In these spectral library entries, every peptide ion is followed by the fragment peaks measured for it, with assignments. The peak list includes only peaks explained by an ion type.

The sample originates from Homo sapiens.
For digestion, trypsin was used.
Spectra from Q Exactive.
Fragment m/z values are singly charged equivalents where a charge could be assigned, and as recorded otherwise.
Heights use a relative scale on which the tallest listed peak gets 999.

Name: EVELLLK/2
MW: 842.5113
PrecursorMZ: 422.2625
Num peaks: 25
101.107 20 imm K
102.055 593 a1
129.102 441 y1-H2O
130.086 455 y1-NH3
147.112 968 y1
199.180 420 internal-LL-CO
201.123 621 a2
211.107 413 b2-H2O
215.138 178 internal-EL-CO
225.123 22 internal-EL-H2O
227.175 257 internal-LL
229.118 72 b2
242.185 130 y2-H2O
243.133 431 internal-EL
243.170 26 y2-NH3
260.196 999 y2
338.207 157 internal-ELL-H2O
340.149 341 b3-H2O
356.216 300 internal-ELL
373.280 531 y3
453.234 90 b4-H2O
486.363 432 y4
597.395 391 y5-H2O
615.405 610 y5
714.473 23 y6
Confidence: 0.99

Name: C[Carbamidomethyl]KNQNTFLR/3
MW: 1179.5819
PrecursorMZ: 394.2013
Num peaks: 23
101.071 83 imm Q
120.081 519 imm F
133.043 279 a1
158.092 145 y1-NH3
175.119 936 y1
243.107 64 internal-NQ
271.119 87 b2-H2O
271.175 215 y2-NH3
272.105 136 b2-NH3
288.202 999 y2
289.132 155 b2
386.148 82 b3-NH3
403.174 211 b3
418.242 59 y3-NH3
435.270 850 y3
503.237 125 a4
514.207 68 b4-NH3
518.302 71 y4-H2O
531.234 86 b4
536.318 475 y4
628.250 48 b5-NH3
633.335 138 y5-NH3
650.361 124 y5
Confidence: 0.98

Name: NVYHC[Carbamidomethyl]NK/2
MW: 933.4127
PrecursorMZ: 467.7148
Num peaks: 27
101.108 12 imm K
110.072 287 imm H
129.102 290 y1-H2O
130.087 81 y1-NH3
133.043 14 imm C(cam)
136.076 294 imm Y
147.113 87 y1
186.124 999 a2
197.092 13 b2-NH3
214.118 170 b2
261.156 51 y2
273.133 16 internal-YH-CO
275.081 50 internal-C[Carbamidomethyl]N
298.097 142 internal-HC[Carbamidomethyl]
301.130 204 internal-YH
386.148 26 b6-NH3^2
400.195 14 internal-VYH
403.176 37 y3-H2O
404.158 76 y3-NH3
421.186 410 y3
461.159 170 internal-YHC[Carbamidomethyl]
540.235 36 y4-H2O
558.245 429 y4
575.202 39 internal-YHC[Carbamidomethyl]N
704.282 60 y5-NH3
721.308 624 y5
820.377 20 y6
Confidence: 0.99

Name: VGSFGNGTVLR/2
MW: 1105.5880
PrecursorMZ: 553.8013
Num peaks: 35
120.081 369 imm F
129.102 116 a2
145.060 44 internal-GS
157.097 250 b2
158.092 13 y1-NH3
175.119 167 y1
177.102 23 internal-FG-CO
205.097 26 internal-FG
207.112 261 internal-SF-CO
226.118 79 b3-H2O
235.108 49 internal-SF
244.129 137 b3
271.176 30 y2-NH3
274.118 85 internal-GSF-H2O
288.203 89 y2
292.131 16 internal-GSF
349.147 11 internal-GSFG
370.245 11 y3-NH3
373.185 12 b4-H2O
387.271 70 y3
423.234 29 y8-H2O^2
423.727 15 y8-NH3^2
488.321 45 y4
495.263 25 y10-H2O^2
545.341 236 y5
642.352 27 y6-NH3
659.383 301 y6
698.395 12 y7-H2O
699.378 133 y7-NH3
716.403 999 y7
846.443 24 y8-NH3
863.473 371 y8
950.507 217 y9
989.510 73 y10-H2O
1007.525 550 y10
Confidence: 0.99

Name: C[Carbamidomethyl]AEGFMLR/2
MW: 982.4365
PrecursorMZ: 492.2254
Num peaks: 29
102.055 86 imm E
104.053 53 imm M
112.087 23 imm R-NH3
120.081 120 imm F
133.043 425 a1
158.092 40 y1-NH3
173.091 11 internal-AE-CO
175.118 319 y1
201.086 13 internal-AE
204.080 847 a2
214.064 29 b2-H2O
217.136 12 internal-ML-CO
232.074 288 b2
245.131 33 internal-ML
271.174 138 y2-NH3
288.202 95 y2
316.129 26 internal-EGF-H2O
334.140 79 internal-EGF
336.136 35 internal-GFM
361.116 110 b3
402.215 52 y3-NH3
405.176 10 internal-AEGF
419.242 159 y3
483.218 12 parent-H2O^2
566.311 154 y4
623.332 791 y5
734.361 238 y6-H2O
752.374 999 y6
823.412 381 y7
Confidence: 0.99